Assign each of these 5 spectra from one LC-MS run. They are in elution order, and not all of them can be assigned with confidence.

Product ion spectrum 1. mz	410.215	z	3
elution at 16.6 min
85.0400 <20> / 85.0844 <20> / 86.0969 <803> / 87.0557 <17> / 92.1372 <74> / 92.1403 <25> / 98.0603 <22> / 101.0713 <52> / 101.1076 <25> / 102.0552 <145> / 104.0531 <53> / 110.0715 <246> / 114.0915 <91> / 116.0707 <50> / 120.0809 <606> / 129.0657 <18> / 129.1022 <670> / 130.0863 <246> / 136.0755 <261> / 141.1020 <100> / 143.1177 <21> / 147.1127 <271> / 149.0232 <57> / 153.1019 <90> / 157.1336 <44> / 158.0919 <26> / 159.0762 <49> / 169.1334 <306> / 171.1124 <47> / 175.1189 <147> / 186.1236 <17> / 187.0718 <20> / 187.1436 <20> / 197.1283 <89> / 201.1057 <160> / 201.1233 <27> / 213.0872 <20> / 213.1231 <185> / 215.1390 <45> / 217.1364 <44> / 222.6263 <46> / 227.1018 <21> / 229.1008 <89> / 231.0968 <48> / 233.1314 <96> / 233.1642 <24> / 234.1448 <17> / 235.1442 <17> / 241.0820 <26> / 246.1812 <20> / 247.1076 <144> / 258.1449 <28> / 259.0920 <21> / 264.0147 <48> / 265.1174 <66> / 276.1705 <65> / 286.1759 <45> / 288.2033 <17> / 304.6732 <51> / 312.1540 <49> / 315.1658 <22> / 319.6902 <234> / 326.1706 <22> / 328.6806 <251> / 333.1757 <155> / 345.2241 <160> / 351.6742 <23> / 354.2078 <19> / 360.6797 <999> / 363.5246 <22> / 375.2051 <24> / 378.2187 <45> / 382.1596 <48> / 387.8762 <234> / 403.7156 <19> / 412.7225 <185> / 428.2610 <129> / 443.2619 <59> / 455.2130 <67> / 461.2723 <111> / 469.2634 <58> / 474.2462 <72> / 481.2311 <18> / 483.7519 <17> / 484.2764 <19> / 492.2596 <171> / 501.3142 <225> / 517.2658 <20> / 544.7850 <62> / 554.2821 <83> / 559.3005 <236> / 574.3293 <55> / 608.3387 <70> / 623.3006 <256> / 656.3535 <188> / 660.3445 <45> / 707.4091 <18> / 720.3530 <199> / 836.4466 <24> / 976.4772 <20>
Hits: {"M[+15.9949]IEEVFKGEK isolated at M+3": "90%"}
Modifications: oxidation on M1
Monoisotopic mass: 1224.6060 Da
Explained intensity: 38%
Stretches of unproven order: M1-E3, G8-E9
Fragment ions:
- 86.0969: Imm-L/I
- 129.1022: y1-H2O+
- 120.0809: Imm-F
- 147.1127: y1+
- 130.0863: y1-NH3+
- 387.8762: p-CH4SO+++
- 333.1757: y3+
- 102.0552: Imm-E
- 461.2723: y4+
- 233.1314: a2+
- 197.1283: b2-CH4SO+
- 554.2821: b5-CH4SO+
- 474.2462: y8-H2O++
- 608.3387: y5+
- 455.2130: b4-CH4SO+
- 443.2619: y4-H2O+
- 104.0531: Imm-M
- 304.6732: y5++
- 222.6263: y4-NH3++
- 258.1449: y2-H2O+
- 101.1076: Imm-K
- 836.4466: y7+
- 315.1658: y3-H2O+
- 326.1706: b3-CH4SO+
- 354.2078: y6++
- 707.4091: y6+

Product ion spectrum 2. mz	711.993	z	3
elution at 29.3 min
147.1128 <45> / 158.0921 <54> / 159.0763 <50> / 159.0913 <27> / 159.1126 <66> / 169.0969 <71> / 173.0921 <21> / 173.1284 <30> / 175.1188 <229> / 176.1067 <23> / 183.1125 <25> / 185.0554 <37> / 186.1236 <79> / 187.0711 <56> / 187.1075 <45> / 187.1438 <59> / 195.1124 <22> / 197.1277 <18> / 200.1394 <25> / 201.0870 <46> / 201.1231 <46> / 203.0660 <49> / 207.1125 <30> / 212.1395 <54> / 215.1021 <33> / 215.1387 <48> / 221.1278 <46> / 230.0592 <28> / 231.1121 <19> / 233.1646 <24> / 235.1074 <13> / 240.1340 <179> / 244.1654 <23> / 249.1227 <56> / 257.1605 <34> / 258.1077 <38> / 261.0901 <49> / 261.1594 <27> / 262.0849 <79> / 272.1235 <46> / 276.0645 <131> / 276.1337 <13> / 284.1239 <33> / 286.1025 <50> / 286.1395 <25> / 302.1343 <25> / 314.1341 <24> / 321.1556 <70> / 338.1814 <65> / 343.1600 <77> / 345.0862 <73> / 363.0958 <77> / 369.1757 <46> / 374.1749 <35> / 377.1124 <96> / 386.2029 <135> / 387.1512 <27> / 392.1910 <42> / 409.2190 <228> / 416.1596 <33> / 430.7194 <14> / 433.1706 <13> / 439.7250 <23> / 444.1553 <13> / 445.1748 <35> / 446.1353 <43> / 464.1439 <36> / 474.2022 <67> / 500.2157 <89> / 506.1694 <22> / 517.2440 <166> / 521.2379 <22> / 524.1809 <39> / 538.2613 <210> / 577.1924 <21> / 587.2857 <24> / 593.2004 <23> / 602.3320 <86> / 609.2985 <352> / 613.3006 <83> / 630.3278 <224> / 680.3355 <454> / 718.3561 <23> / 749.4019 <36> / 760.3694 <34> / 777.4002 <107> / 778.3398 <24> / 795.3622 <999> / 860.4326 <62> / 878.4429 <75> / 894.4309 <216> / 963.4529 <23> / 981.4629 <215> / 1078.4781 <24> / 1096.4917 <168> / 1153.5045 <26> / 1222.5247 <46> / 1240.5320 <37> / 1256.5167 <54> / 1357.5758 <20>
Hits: {"[+57.0215]-AKEMIFTC[+57.0215]DSVDAAEAYR": "60%", "AK[+57.0215]EMIFTC[+57.0215]DSVDAAEAYR": "10%"}
Fragment ions (first sequence):
- 795.3622: y7+
- 680.3355: y6+
- 609.2985: y5+
- 175.1188: y1+
- 409.2190: y3+
- 630.3278: b5+
- 894.4309: y8+
- 981.4629: y9+
- 538.2613: y4+
- 240.1340: b2-NH3+
- 1096.4917: y10+
- 517.2440: b4+
- 386.2029: b3+
- 276.0645: internal C[+57.0215]D
- 777.4002: b6+
- 377.1124: internal TC[+57.0215]D
- 500.2157: b4-NH3+
- 602.3320: a5+
- 613.3006: b5-NH3+
- 262.0849: internal TC[+57.0215]
- 363.0958: internal C[+57.0215]DS
- 343.1600: internal AAEA
- 878.4429: b7+
- 345.0862: internal C[+57.0215]DS-H2O
- 169.0969: internal SV-H2O
- 321.1556: y2-NH3+
- 159.1126: internal SV-CO
- 338.1814: y2+
- 860.4326: b7-H2O+
- 249.1227: internal FT
- 187.0711: internal DA
- 158.0921: y1-NH3+
- 1256.5167: y11+
- 159.0763: internal DA-CO
- 261.0901: internal EM
- 203.0660: internal DS
- 1222.5247: b10-H2O+
- 369.1757: b3-NH3+
- 272.1235: internal AAE
- 201.0870: internal AE
- 221.1278: internal FT-CO
- 187.1075: internal SV
- 392.1910: y3-NH3+
- 524.1809: internal FTC[+57.0215]D
- 258.1077: internal DAA
- 185.0554: internal DS-H2O
- 1240.5320: b10+
- 464.1439: internal TC[+57.0215]DS
- 749.4019: a6+
- 374.1749: internal EMI
- 257.1605: b2+
- 760.3694: b6-NH3+
- 284.1239: internal DSV-H2O
- 215.1021: internal VD
- 207.1125: internal AY-CO
- 261.1594: internal IF
- 387.1512: internal DAAE
- 1153.5045: b9+
- 302.1343: internal DSV
- 286.1395: internal VDA
- 233.1646: internal IF-CO
- 1078.4781: y10-H2O+
- 778.3398: y7-NH3+
- 439.7250: b7++
- 963.4529: y9-H2O+
- 521.2379: y4-NH3+
- 173.0921: internal AE-CO
- 1357.5758: y12+
- 231.1121: internal FT-H2O
- 430.7194: b7-H2O++
- 235.1074: internal AY

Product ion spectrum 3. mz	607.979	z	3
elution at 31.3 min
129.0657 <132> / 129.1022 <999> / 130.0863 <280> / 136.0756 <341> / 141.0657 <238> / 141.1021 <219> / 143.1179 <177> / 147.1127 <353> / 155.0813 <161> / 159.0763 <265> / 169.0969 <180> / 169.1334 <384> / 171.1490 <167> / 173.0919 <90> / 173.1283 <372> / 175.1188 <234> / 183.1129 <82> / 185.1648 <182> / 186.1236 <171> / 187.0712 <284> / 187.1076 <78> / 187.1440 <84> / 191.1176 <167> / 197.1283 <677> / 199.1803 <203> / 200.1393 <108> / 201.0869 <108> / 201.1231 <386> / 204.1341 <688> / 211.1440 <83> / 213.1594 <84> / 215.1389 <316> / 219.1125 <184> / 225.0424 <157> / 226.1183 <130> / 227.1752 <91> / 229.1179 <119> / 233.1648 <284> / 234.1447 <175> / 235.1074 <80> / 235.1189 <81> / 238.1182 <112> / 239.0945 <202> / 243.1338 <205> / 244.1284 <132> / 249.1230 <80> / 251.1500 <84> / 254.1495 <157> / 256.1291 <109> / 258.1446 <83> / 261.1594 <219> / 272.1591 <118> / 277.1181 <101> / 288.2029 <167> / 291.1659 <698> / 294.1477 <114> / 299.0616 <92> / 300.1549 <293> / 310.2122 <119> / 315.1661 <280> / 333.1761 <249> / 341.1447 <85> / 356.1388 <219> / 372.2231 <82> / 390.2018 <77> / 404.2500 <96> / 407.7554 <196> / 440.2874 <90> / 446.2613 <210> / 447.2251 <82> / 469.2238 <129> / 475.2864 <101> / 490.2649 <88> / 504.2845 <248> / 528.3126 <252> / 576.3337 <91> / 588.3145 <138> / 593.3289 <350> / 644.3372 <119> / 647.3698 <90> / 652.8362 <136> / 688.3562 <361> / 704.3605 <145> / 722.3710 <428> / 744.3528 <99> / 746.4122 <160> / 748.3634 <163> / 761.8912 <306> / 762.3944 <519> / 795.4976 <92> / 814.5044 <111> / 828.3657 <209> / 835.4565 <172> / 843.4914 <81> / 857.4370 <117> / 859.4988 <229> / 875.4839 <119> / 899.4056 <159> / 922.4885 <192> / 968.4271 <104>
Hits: unassigned

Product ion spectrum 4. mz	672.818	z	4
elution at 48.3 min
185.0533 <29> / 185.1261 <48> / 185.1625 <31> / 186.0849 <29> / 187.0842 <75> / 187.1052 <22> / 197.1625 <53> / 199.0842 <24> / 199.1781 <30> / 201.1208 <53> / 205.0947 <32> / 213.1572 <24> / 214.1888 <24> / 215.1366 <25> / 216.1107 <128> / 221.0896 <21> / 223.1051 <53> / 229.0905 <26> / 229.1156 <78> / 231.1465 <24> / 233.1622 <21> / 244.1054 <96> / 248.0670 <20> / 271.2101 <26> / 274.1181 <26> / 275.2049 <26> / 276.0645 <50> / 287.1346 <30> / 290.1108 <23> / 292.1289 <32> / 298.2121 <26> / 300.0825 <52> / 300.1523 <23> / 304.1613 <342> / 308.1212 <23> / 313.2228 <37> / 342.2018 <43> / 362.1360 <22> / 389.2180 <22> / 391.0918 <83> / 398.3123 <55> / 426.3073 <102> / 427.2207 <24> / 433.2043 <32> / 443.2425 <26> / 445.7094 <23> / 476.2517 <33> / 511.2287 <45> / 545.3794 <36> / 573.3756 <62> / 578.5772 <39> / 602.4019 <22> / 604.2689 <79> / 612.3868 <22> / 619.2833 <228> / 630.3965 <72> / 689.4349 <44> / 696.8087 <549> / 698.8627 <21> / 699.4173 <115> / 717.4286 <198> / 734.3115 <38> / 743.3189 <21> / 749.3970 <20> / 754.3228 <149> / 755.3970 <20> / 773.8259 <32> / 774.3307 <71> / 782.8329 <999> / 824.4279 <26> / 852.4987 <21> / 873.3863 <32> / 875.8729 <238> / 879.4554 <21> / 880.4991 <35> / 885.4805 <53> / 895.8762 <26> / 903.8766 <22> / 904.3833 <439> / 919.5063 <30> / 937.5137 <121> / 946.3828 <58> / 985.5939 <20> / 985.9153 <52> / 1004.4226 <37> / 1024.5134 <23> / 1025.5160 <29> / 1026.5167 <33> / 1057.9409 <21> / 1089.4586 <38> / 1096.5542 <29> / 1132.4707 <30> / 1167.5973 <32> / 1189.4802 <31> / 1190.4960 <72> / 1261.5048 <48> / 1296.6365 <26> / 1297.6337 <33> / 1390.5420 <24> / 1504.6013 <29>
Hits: {"KIALFGSYGWGDGQWMRDWEER isolated at M+1": "99%"}
Modifications: none
Monoisotopic mass: 2686.2387 Da
Explained intensity: 69%
Stretches of unproven order: K1-A3, G13-Q14, E21-R22
Fragment ions:
- 782.8329: y12++
- 696.8087: y10++
- 904.3833: y14++
- 304.1613: y2+
- 875.8729: y13++
- 619.2833: y4+
- 717.4286: b7+
- 754.3228: y11++
- 937.5137: b9+
- 699.4173: b7-H2O+
- 426.3073: b4+
- 604.2689: y8++
- 1190.4960: y8-NH3+
- 630.3965: b6+
- 774.3307: y12-H2O++ iso1
- 573.3756: b5+
- 398.3123: a4+
- 985.9153: y15++
- 511.2287: y7++
- 689.4349: a7+
- 734.3115: y5+
- 1004.4226: y7-NH3+
- 313.2228: b3+
- 545.3794: a5+
- 880.4991: b8+
- 873.3863: y6-NH3+
- 292.1289: internal FGS
- 433.2043: y3+
- 773.8259: y12-H2O++
- 919.5063: b9-H2O+
- 287.1346: y2-NH3+
- 274.1181: internal FGS-H2O
- 298.2121: internal IAL
- 895.8762: y14-NH3++
- 214.1888: a2+
- 308.1212: internal GSY
- 290.1108: internal GSY-H2O
- 445.7094: y6++
- 612.3868: b6-H2O+
- 602.4019: a6+
- 389.2180: internal ALFG
- 852.4987: a8+
- 1057.9409: y17++

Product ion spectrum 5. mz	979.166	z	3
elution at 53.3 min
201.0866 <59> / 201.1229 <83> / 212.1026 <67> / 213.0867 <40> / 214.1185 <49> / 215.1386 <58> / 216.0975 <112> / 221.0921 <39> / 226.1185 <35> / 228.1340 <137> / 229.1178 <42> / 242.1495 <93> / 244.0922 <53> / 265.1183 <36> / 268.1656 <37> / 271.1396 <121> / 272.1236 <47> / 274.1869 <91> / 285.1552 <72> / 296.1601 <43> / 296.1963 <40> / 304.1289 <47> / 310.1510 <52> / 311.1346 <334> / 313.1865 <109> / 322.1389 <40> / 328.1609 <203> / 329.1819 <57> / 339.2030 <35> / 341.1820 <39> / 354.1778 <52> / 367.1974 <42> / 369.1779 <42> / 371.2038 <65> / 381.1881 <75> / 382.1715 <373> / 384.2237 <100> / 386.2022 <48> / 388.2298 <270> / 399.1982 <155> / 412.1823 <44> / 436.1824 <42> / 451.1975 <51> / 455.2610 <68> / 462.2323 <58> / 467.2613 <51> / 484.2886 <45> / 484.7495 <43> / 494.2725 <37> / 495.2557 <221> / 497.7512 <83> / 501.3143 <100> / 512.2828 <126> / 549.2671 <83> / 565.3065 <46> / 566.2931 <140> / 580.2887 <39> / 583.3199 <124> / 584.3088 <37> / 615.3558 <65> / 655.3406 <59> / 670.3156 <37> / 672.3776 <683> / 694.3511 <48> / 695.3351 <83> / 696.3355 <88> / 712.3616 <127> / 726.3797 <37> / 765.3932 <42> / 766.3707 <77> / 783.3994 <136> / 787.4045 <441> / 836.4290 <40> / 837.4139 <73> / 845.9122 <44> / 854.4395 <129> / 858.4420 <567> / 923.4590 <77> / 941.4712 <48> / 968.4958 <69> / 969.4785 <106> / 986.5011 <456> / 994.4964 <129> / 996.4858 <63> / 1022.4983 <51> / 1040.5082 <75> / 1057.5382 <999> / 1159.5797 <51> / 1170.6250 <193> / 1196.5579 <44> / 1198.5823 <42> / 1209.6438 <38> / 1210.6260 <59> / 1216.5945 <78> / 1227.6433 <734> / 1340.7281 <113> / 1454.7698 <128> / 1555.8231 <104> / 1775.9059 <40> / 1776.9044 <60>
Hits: {"QAQALAEAASAFGYTNLGIAQADGNINVR isolated at M+1": "99%"}
Modifications: none
Monoisotopic mass: 2933.4631 Da
Explained intensity: 87%
Stretches of unproven order: Q1-Q3, A11-F12, V28-R29
Fragment ions:
- 1057.5382: y10+
- 1227.6433: y12+
- 672.3776: y6+
- 858.4420: y8+
- 986.5011: y9+
- 787.4045: y7+
- 382.1715: b4-NH3+
- 311.1346: b3-NH3+
- 388.2298: y3+
- 495.2557: b5-NH3+
- 328.1609: b3+
- 1170.6250: y11+
- 399.1982: b4+
- 566.2931: b6-NH3+
- 228.1340: internal NL
- 783.3994: b8+
- 854.4395: b9+
- 994.4964: b11-H2O+
- 1454.7698: y14+
- 712.3616: b7+
- 512.2828: b5+
- 583.3199: b6+
- 271.1396: internal AQA
- 1340.7281: y13+
- 216.0975: internal TN
- 313.1865: internal QAL
- 969.4785: y9-NH3+
- 1555.8231: y15+
- 501.3143: y4+
- 384.2237: internal AQAL
- 242.1495: internal GIA
- 274.1869: y2+
- 696.3355: b7-NH3+ iso1
- 695.3351: b7-NH3+
- 1216.5945: b13+
- 766.3707: b8-NH3+
- 923.4590: b10-H2O+
- 381.1881: b4-H2O+
- 1040.5082: y10-NH3+
- 837.4139: b9-NH3+
- 285.1552: internal NLG
- 968.4958: y9-H2O+
- 615.3558: y5+
- 371.2038: y3-NH3+
- 1776.9044: y17+ iso1
- 201.0866: internal AE
- 1210.6260: y12-NH3+
- 329.1819: internal TNL
- 244.0922: internal ADG
- 310.1510: b3-H2O+
- 1159.5797: b12+
- 214.1185: internal NV
- 694.3511: b7-H2O+
- 941.4712: b10+
- 386.2022: internal TNLG
- 272.1236: internal AEA
- 304.1289: internal GYT-H2O
- 565.3065: b6-H2O+
- 484.2886: y4-NH3+
- 484.7495: y9-H2O++
- 1198.5823: b13-H2O+
- 765.3932: b8-H2O+
- 436.1824: internal GYTN
- 1775.9059: y17+
- 322.1389: internal GYT
- 836.4290: b9-H2O+
- 221.0921: internal GY
- 1209.6438: y12-H2O+
- 494.2725: b5-H2O+
- 265.1183: internal YT

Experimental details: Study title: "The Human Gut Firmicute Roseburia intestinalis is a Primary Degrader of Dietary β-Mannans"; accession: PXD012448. The specimen is from Roseburia intestinalis L1-82. For digestion, trypsin was used. The spectra come from Q Exactive, and fragmentation was by HCD.